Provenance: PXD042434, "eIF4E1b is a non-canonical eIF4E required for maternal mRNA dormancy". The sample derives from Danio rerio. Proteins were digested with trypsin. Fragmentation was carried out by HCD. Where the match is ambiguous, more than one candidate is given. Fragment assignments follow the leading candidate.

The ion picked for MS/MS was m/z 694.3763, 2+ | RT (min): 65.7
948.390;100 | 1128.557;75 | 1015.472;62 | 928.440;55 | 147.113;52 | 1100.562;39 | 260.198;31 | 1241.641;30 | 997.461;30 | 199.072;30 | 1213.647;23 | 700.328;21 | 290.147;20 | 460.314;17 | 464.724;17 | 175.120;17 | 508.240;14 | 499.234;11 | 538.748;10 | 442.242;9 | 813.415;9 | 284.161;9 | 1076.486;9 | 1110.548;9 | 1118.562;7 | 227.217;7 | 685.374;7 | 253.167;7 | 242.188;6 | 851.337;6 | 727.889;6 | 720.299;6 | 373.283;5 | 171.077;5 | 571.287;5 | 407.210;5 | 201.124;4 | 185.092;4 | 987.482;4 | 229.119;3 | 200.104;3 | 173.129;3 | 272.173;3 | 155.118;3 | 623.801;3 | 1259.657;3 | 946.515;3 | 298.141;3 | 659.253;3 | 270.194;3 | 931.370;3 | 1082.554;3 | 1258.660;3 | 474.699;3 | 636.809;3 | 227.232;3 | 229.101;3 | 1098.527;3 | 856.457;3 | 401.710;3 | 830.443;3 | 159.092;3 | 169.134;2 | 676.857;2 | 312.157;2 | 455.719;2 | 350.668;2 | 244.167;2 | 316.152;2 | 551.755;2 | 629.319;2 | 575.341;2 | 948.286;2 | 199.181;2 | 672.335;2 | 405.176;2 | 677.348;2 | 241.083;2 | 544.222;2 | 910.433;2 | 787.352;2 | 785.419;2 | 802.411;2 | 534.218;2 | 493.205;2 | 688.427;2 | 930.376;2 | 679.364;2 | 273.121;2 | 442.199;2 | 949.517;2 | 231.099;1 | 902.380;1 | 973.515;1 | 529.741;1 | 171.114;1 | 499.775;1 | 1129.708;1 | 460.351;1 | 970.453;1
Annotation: 147.11 = y1, 173.13 = internal SL-CO, 201.12 = internal SL, 229.12 = internal LD, 242.19 = y2-H2O, 253.17 = b2-NH3, 260.20 = y2, 270.19 = b2, 298.14 = internal LDS-H2O, 316.15 = internal LDS, 350.67 = b6(2+), 373.28 = y3, 407.21 = b7(2+), 442.24 = b4, 455.72 = b8-H2O(2+), 460.31 = y4, 464.72 = b8(2+), 499.23 = b9-H2O(2+), 508.24 = b9(2+), 571.29 = b5, 575.34 = y5, 629.32 = y11-NH3(2+), 672.34 = a6, 685.37 = precursor-H2O(2+), 688.43 = y6, 700.33 = b6, 785.42 = a7, 813.42 = b7, 910.43 = b8-H2O, 928.44 = b8, 946.52 = y8, 987.48 = a9, 997.46 = b9-H2O, 1015.47 = b9, 1100.56 = a10, 1110.55 = b10-H2O, 1118.56 = y10, 1128.56 = b10, 1213.65 = a11, 1241.64 = b11
Putative IDs:
* IRGDEELDSLIK (99%)
Molecular formula: C59H102N16O22 | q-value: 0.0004 | Specificity: one end was not made by the enzyme